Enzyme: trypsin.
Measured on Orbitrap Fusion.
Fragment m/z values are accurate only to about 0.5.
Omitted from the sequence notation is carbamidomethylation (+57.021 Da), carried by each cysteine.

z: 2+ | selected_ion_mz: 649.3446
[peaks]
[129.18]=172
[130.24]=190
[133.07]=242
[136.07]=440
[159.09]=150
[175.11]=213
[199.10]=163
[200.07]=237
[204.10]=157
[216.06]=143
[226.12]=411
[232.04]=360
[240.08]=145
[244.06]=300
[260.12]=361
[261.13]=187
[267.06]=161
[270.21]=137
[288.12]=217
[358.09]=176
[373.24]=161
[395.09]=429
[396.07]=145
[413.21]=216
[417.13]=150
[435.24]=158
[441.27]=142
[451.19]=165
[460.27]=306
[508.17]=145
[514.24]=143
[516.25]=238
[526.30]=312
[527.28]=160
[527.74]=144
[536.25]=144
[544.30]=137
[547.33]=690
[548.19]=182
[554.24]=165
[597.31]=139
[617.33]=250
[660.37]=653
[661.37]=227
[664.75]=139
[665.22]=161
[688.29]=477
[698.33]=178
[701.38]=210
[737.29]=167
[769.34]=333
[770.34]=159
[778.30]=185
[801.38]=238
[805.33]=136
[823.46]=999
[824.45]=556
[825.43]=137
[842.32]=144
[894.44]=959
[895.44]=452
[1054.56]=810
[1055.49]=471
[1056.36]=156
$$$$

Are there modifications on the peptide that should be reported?
No modification to report.

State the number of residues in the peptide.
12 amino acid residues.

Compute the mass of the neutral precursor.
1296.675 Da; that is (m/z − 1.00728) times 2.

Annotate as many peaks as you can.
- 823.46: y7
- 894.44: y8
- 1054.56: y9
- 547.33: y5
- 660.37: y6
- 824.45: y7+i
- 1055.49: y9+i
- 895.44: y8+i
- 136.07: Y immonium
- 226.12: b3-H2O
- 260.12: y2
- 460.27: y4
- 244.06: b3
- 661.37: y6+i
- 548.19: y5+i
- 373.24: y3
- 527.74: y9²⁺
- 216.06: a3

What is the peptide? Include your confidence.
GSVCAYLSSILK
Posterior probability: 0.99

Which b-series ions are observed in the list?
b3.